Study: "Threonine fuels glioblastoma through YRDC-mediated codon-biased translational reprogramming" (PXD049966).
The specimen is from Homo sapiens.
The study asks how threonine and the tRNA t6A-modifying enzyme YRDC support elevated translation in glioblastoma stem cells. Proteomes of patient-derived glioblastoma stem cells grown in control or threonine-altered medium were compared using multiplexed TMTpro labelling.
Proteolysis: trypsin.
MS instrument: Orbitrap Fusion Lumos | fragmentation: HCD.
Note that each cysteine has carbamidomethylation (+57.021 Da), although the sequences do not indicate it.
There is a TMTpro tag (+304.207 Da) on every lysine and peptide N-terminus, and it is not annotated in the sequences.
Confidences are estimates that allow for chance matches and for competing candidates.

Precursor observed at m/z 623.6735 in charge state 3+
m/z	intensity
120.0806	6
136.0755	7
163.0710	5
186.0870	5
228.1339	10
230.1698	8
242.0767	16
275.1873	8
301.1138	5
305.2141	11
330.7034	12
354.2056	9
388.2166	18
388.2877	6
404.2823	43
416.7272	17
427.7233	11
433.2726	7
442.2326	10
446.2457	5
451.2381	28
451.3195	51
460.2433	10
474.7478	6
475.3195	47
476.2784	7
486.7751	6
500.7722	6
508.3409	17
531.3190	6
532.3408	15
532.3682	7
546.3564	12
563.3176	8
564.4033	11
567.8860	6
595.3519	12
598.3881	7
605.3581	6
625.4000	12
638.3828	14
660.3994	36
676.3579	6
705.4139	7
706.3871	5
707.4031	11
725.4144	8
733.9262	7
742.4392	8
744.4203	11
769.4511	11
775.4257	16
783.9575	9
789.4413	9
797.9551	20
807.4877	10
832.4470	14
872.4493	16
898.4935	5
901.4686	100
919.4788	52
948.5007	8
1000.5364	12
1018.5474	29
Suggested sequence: AVYSM[Oxidation]VEFNGK, fairly confident
Molecular formula: C72[13C]14H135N15[15N]4O24S
Monoisotopic mass: 1867.9999 Da
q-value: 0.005
Protein's organism: Homo sapiens
Observed mass: 1867.999 Da
Order not fixed by the main ion series: A1-V2, F8-N9
Ion assignments:
m/z 451.3195: y1
m/z 475.3195: b2
m/z 508.3409: y2
m/z 872.4493: b5
m/z 638.3828: b3
m/z 707.4031: b4-H2O
m/z 769.4511: y4
m/z 305.2141: whole tag
m/z 725.4144: b4
m/z 136.0755: imm. Y
m/z 605.3581: y3-NH3
m/z 120.0806: imm. F
m/z 898.4935: y5